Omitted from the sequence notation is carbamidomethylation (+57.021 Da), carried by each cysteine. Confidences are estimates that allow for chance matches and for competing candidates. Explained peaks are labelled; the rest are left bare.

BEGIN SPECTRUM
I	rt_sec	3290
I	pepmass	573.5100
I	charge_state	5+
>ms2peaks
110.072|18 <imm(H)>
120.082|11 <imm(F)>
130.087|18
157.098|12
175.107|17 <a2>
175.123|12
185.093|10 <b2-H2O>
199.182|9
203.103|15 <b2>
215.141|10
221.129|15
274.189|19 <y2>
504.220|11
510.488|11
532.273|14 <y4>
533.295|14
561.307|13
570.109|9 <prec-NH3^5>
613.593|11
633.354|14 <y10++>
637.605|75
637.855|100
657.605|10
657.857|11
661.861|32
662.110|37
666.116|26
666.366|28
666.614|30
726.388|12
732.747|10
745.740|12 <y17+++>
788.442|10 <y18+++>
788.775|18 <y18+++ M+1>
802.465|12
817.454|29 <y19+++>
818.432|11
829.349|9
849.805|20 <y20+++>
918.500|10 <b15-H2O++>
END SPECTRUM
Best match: TTNPSKYIRFIYNRVVLEHEEVR (confidence 0.90)
Calculated mass: 2862.5141 Da; Explained intensity: 30%; Bond coverage: 8 of 22; Species: Homo sapiens; Precursor neutral mass: 2862.514 Da; Order not shown by the fragments: Y7-N13, R14-H19, V22-R23

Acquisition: The sample originates from Homo sapiens. Proteins were cut into peptides with trypsin. Method used for fragmentation: HCD.